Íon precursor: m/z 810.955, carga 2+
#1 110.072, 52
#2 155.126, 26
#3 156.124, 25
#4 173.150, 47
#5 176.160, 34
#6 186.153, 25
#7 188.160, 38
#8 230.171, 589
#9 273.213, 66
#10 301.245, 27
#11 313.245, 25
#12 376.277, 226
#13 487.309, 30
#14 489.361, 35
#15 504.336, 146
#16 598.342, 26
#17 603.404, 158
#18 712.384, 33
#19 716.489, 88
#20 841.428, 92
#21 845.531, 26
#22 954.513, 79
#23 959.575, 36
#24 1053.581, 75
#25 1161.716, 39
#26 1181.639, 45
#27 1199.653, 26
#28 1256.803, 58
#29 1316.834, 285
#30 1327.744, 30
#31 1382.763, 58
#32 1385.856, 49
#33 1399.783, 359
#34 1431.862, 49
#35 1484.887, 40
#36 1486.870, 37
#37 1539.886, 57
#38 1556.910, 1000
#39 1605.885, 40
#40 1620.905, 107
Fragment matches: whole tag 230.171, y1 376.277, y2-NH3 487.309, y2 504.336, b3-CH4SO 598.342, y3 603.404, b4-CH4SO 712.384, y4 716.489, b5-CH4SO 841.428, y5 845.531, b6-CH4SO 954.513, y6 959.575, b7-CH4SO 1053.581, b8-CH4SO 1181.639, y7 1316.834, y8 1431.862, parent 1620.905
Putative peptide: [Acetyl]-M[Oxidation]DK[TMT6plex]NELVQK[TMT6plex] (confident)
Chemical formula: C64[13C]8H123N15[15N]2O22S | Calculated monoisotopic mass: 1619.8958 Da | Explained intensity: 49% | Bonds covered: 8 of 8 | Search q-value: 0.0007 | Order taken from the database: none

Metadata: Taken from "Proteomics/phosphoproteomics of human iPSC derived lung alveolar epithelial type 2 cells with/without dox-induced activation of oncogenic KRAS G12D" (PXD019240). The origin of the sample is Homo sapiens. Proteins were cut into peptides with trypsin. The measurements were made on Q Exactive HF-X. Fragment peaks have been charge-reduced to 1+ wherever their charge could be determined.